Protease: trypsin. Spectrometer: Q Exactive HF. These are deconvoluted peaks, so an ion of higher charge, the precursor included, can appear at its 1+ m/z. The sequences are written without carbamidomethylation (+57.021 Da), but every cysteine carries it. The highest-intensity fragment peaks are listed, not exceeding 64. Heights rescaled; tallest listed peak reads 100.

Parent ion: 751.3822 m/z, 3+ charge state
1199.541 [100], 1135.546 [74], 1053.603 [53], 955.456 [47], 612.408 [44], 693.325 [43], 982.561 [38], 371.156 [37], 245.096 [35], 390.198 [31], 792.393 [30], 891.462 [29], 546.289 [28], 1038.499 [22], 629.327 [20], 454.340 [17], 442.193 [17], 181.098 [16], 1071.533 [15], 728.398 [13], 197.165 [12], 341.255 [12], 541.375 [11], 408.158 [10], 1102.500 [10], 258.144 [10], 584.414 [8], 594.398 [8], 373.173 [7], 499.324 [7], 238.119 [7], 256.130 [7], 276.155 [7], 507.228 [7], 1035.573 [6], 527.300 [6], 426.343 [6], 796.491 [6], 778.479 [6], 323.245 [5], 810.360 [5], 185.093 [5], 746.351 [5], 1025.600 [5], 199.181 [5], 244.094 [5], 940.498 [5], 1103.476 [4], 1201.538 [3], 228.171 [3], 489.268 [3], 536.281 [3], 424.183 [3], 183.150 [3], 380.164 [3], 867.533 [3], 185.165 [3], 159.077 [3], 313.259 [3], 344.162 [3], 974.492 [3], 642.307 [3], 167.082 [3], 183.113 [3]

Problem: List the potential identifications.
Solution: KVIISAPSADAPM[Oxidation]YVM[Oxidation]GVNEK
Assignment confidence: 0.99
Competing matches: none found

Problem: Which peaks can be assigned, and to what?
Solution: int. SA 159.077, int. PS-H2O 167.082, int. PS 185.093, b(2) 228.171, int. SAP-H2O 238.119, int. NE 244.094, int. PM[Oxidation] 245.096, int. SAP 256.130, y(2)-H2O 258.144, y(2) 276.155, a(3) 313.259, b(3)-H2O 323.245, b(3) 341.255, int. PSAD 371.156, y(3)-NH3 373.173, y(3) 390.198, int. PM[Oxidation]Y 408.158, a(4) 426.343, int. PSADA 442.193, b(4) 454.340, y(4) 489.268, int. PM[Oxidation]YV 507.228, b(11)(2+) 527.300, b(5) 541.375, y(5) 546.289, a(6) 584.414, b(6)-H2O 594.398, b(6) 612.408, y(6)-CH4SO 629.327, y(6) 693.325, y(7)-CH4SO 728.398, b(8)-H2O 778.479, y(7) 792.393, b(8) 796.491, b(9) 867.533, y(8)-CH4SO 891.462, y(8) 955.456, b(10) 982.561, a(11) 1025.600, b(11)-H2O 1035.573, y(9)-CH4SO 1038.499, b(11) 1053.603, y(9) 1102.500, y(10)-CH4SO 1135.546, y(10) 1199.541